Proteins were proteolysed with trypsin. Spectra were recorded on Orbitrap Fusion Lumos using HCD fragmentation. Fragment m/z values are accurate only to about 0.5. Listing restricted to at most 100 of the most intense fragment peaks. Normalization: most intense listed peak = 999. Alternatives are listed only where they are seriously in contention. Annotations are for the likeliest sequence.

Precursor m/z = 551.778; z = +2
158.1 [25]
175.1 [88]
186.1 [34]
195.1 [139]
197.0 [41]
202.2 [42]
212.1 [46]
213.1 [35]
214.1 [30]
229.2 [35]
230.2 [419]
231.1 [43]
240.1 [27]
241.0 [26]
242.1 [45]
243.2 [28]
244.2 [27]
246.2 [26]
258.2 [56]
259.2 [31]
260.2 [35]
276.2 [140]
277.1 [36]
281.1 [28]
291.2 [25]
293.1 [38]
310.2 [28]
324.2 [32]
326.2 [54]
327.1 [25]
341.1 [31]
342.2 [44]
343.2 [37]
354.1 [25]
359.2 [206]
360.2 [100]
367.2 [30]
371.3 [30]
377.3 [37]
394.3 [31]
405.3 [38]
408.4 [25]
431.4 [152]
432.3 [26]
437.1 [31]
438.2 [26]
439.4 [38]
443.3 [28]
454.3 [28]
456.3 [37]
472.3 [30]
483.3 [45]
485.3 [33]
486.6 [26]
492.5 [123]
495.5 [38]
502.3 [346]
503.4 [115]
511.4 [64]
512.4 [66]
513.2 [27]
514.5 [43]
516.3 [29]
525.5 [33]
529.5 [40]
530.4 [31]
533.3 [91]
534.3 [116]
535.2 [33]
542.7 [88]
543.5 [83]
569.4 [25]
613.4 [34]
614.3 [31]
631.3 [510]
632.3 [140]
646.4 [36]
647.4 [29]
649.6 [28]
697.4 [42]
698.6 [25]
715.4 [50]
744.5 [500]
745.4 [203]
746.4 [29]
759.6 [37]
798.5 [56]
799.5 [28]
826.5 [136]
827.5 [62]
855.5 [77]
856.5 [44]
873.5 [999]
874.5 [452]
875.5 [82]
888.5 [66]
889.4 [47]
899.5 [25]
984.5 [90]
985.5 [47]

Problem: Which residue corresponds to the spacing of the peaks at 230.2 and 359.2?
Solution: The spacing of 129.0 matches glutamate (E), whose residue mass is 129.0.

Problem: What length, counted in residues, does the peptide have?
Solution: 10 residues in total.

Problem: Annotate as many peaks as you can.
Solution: 873.5 (y8); 631.3 (y6); 744.5 (y7); 874.5 (y8 13C); 230.2 (b2); 502.3 (y5); 359.2 (b3); 745.4 (y7 13C); 431.4 (y4); 632.3 (y6 13C); 492.5 (y9-H2O++); 503.4 (y5 13C); 360.2 (y3); 984.5 (y9-NH3); 542.7 (precursor-H2O++); 175.1 (y1); 855.5 (y8-H2O); 985.5 (y9-NH3 13C); 212.1 (b2-H2O); 202.2 (a2); 229.2 (y2-NH3); 341.1 (b3-H2O); 472.3 (b4); 454.3 (b4-H2O); 246.2 (y2); 432.3 (y4 13C); 158.1 (y1-NH3)

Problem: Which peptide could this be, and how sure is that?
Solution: TQELEAANAR (99%)

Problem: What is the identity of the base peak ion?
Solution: The ion observed at m/z 873.5 is y8. It represents the last 8 residues (ELEAANAR), charge 1+.

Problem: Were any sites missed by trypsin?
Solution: Count: 0.

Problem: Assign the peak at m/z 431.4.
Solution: You are looking at y4 at m/z 431.4, which corresponds to the last 4 residues (ANAR), charge 1+.